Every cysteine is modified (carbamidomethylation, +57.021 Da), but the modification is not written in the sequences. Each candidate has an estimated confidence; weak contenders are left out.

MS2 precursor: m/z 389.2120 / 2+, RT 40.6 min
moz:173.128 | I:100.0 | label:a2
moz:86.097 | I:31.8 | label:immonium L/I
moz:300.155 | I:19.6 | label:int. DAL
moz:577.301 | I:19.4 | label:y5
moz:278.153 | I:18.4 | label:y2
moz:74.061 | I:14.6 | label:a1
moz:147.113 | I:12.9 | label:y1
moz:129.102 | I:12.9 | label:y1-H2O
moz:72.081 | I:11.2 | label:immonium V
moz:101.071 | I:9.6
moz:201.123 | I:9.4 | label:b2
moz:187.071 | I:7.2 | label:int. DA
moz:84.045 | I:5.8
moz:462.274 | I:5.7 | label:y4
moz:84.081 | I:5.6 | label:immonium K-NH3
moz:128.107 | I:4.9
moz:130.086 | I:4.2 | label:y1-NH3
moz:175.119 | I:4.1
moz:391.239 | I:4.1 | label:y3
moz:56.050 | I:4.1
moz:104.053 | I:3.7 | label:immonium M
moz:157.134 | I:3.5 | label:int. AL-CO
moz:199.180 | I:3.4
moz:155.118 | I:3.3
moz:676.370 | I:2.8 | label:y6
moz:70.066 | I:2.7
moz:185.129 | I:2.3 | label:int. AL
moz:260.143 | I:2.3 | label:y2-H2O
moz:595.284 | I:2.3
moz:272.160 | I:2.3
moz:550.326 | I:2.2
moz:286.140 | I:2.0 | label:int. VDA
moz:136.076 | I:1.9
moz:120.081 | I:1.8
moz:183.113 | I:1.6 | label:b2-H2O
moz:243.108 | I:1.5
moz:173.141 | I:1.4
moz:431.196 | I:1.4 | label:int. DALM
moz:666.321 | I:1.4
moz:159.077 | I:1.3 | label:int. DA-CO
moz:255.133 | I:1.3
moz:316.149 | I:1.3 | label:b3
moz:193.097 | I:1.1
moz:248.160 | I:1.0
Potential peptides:
* TVDALMK [0.99]
Molecular formula: C33H60N8O11S
Theoretical neutral mass: 776.4102 Da
Precursor mass error: -1.0 ppm
Matched intensity: 84%
Bond coverage: 6 of 6
Source protein: Small ribosomal subunit protein uS10 (rpsJ, D8E062)
Observed mass: 776.409 Da
Stretches of unproven order: none

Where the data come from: The sample is from Segatella baroniae B14. The sample: strain: B14; material: cells; medium: M2-B. The proteins had been digested by trypsin. Run on Q Exactive HF, fragmented with HCD.